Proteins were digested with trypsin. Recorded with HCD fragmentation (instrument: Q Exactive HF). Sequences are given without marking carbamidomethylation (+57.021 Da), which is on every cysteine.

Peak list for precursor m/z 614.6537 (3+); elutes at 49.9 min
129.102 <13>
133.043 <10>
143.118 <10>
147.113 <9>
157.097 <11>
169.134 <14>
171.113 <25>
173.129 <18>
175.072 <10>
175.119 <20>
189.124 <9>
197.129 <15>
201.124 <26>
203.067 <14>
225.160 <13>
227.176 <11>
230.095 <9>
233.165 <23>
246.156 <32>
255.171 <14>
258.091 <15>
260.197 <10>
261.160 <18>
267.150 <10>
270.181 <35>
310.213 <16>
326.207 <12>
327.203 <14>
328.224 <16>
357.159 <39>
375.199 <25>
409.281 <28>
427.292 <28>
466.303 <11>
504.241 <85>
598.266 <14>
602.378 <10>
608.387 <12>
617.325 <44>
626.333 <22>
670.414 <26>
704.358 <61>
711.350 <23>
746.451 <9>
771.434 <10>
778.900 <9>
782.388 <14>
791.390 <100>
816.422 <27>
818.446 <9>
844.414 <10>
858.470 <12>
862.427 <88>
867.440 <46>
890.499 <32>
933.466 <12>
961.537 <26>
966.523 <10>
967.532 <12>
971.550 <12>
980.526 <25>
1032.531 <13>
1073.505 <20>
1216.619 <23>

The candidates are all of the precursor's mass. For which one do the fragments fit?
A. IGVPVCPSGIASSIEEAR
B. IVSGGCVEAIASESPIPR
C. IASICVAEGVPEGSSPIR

Choose A, IGVPVCPSGIASSIEEAR. b and y ions with a match: 16 for A, 1 for B and 2 for C.

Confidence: 99%
Interpreted peaks: y7 791.390 | y8 862.427 | y4 504.241 | y6 704.358 | b9 867.440 | y5 617.325 | int. PVC 357.159 | b3 270.181 | y2 246.156 | int. SI 201.124 | b2 171.113 | b10 980.526 | y3 375.199 | y12 1216.619 | b6 626.333 | y1 175.119 | int. SI-CO 173.129 | int. VP 197.129 | int. CP 258.091 | int. VP-CO 169.134 | int. PVCPSG 598.266 | y10 1032.531 | int. GV-CO 129.102 | b5 466.303 | int. GV 157.097 | imm C(cam) 133.043 | y8-H2O 844.414 | a2 143.118 | int. SS 175.072 | int. CP-CO 230.095